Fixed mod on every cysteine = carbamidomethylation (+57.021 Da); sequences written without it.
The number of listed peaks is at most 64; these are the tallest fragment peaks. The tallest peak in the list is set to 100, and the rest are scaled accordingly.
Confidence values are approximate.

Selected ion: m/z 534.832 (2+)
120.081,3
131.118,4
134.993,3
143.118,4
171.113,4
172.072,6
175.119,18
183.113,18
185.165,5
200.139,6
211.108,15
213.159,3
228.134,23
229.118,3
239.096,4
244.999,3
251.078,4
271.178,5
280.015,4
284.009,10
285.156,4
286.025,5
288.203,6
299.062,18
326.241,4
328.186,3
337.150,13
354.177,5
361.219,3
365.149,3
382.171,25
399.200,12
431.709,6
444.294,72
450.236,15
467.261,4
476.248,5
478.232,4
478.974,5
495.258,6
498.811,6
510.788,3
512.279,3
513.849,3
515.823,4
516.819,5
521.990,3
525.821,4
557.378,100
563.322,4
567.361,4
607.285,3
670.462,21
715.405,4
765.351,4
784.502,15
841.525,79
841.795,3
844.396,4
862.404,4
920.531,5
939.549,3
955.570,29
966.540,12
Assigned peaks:
y1	175.119
y2	288.203
y4	444.294
y5	557.378
y6	670.462
y7	784.502
y8	841.525
y9	955.570
b2	228.134
b3	285.156
b4	399.200
b5	512.279
y2-17	271.178
b2-17	211.108
b4-17	382.171
b5-17	495.258
a2	200.139
precursor-18^2	525.821
int LG-28	143.118
int LG	171.113
int NG	172.072
int VI-28	185.165
int VI	213.159
Match: LNGNILGVIR, probability 99%
Precursor neutral mass: 1067.649 Da

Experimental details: The sample material stems from Homo sapiens. Ions fragmented via HCD.